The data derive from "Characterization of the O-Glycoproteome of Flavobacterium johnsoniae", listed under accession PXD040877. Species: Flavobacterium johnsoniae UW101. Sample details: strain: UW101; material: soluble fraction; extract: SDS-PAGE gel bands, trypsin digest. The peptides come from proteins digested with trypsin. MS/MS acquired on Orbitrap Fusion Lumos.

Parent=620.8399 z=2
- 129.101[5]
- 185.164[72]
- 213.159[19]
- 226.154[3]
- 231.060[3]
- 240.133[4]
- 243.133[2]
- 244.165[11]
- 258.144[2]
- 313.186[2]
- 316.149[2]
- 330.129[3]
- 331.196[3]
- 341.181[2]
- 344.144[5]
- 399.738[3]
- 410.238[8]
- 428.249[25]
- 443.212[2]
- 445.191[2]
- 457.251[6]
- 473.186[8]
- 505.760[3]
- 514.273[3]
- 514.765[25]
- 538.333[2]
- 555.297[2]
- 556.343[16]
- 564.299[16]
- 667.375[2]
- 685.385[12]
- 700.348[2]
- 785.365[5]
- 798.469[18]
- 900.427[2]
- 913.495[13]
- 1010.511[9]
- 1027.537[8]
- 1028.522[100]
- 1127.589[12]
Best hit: IVN[Deamidated]DLEKPSPK (99%)
Chemical formula: C55H93N13O19
Calculated monoisotopic mass: 1239.6711 Da
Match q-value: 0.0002
Protein's organism: Flavobacterium johnsoniae
Measured neutral mass: 1239.665 Da
Residues the ladder does not order: P10-K11
Matched peaks:
mz,ion
129.101,y1-18
185.164,a2
213.159,b2
226.154,y2-18
231.060,int. N[Deamidated]D
240.133,int. EK-18
243.133,int. LE
244.165,y2
258.144,int. EK
313.186,y3-18
330.129,int. VN[Deamidated]D
331.196,y3
344.144,int. N[Deamidated]DL
399.738,y7^2+
410.238,y4-18
428.249,y4
443.212,b4
457.251,y8^2+
473.186,int. N[Deamidated]DLE
505.760,y9-18^2+
514.765,y9^2+
538.333,y5-18
555.297,y10-18^2+
556.343,y5
564.299,y10^2+
667.375,y6-18
685.385,y6
798.469,y7
913.495,y8
1010.511,y9-18
1028.522,y9
1127.589,y10